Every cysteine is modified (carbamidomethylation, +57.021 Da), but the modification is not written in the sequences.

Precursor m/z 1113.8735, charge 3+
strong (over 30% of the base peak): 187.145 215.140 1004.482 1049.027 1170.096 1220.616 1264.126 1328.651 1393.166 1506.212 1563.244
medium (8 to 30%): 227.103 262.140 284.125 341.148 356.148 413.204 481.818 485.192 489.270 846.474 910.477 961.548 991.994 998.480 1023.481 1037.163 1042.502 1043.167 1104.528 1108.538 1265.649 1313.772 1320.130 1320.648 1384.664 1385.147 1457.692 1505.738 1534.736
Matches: {"TLGGPEEESTIENYASRPEAFNTPFLNIDK": "99%"}
Formula: C147H223N37O52
Calculated monoisotopic mass: 3338.5943 Da
Precursor error: +1.3 ppm
Share of listed intensity explained: 72%
Taxon: Homo sapiens
Annotation: 187.145: a_2, 215.140: b_2, 227.103: internal PE, 262.140: y_2, 284.125: internal GPE, 341.148: internal GGPE, 356.148: internal PEE, 485.192: internal PEEE, 489.270: y_4, 846.474: y_7, 910.477: y_16^2, 991.994: y_17^2, 1042.502: y_28^3, 1049.027: y_18^2, 1104.528: y_19-H2O^2, 1170.096: y_20^2, 1220.616: y_21^2, 1264.126: y_22^2, 1320.130: y_23-NH3^2, 1328.651: y_23^2, 1384.664: y_24-NH3^2, 1393.166: y_24^2, 1457.692: y_25^2, 1506.212: y_26^2, 1534.736: y_27^2, 1563.244: y_28^2

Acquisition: Source organism: Homo sapiens. Dissociation method: HCD.